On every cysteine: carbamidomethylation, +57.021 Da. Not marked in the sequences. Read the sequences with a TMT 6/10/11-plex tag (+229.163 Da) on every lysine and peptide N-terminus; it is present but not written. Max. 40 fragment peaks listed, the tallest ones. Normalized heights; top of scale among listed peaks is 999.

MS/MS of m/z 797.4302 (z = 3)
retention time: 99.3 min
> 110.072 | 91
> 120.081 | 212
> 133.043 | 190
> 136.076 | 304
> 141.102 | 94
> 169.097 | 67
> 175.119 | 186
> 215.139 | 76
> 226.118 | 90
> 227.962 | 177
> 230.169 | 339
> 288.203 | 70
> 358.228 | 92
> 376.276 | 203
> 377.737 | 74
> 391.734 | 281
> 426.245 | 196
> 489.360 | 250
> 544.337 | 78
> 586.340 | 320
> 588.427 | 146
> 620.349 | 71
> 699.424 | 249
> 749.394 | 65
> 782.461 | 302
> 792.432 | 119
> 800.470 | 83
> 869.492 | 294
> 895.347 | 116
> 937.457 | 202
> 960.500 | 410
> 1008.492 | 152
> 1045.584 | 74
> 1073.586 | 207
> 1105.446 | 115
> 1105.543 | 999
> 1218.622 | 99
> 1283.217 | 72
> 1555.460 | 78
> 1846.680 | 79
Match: QLDLTCLVLPAGMEQGFLR
Chance of being right: 99%
Mods: only the fixed ones
Theoretical neutral mass: 2389.2701 Da
Precursor mass error: -0.5 ppm
Explained intensity: 63%
Bonds covered: 14 of 18
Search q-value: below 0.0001
Species: Drosophila melanogaster
Observed mass: 2389.269 Da
Order not fixed by the main ion series: L2-D3, G12-M13, Q15-F17
Matched peaks:
120.081 → Imm-F
133.043 → Imm-C(cam)
141.102 → internal PA-CO
169.097 → internal PA
175.119 → y1
215.139 → internal LT
226.118 → internal PAG
230.169 → whole tag
288.203 → y2
358.228 → b1
586.340 → b3
620.349 → y5
699.424 → b4
749.394 → y6
782.461 → b5-H2O
800.470 → b5
937.457 → y8
960.500 → b6
1008.492 → y9
1045.584 → a7
1073.586 → b7
1105.543 → y10
1218.622 → y11

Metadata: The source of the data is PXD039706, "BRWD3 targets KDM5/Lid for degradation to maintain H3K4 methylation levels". This sample is of Drosophila melanogaster origin. Experimental condition: material: embryos; time: 18-24 h after egg laying; extract: anti-HA immunoprecipitation; mixed conditions: BRWD3-HA IP and Oregon-R control IP, 3 replicates each. Protease: trypsin. For these measurements the instrument was Orbitrap Fusion and fragmentation was done by HCD.